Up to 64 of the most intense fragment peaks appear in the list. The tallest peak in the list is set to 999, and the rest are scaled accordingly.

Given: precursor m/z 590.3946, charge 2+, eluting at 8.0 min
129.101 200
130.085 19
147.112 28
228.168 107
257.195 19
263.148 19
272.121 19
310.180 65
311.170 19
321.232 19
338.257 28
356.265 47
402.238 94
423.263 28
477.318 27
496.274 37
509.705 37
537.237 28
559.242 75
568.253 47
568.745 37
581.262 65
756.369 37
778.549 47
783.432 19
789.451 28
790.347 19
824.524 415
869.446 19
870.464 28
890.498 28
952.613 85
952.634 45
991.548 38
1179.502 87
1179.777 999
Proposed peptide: VKKPLLVPGTK, probable
Modified residues: none
Monoisotopic mass: 1178.7751 Da
Bond coverage: 4 of 10
Precursor neutral mass: 1178.775 Da
Order taken from the database: V1-K2, P4-V7, P8-T10
Fragment matches: y1-H2O = 129.101, y1-NH3 = 130.085, y1 = 147.112, b2 = 228.168, b3-H2O = 338.257, b3 = 356.265, y4 = 402.238, b7 = 778.549, y8 = 824.524, y9 = 952.613, prec = 1179.777

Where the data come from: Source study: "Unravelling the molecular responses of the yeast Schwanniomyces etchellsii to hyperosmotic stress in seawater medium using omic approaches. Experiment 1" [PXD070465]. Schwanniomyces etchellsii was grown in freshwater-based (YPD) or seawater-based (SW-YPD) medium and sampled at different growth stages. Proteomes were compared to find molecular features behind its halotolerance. Experimental condition: organism: Schwanniomyces etchellsii; strain: CECT 11406; material: yeast cells. Proteolysis was carried out with trypsin. Instrument = TripleTOF 6600+.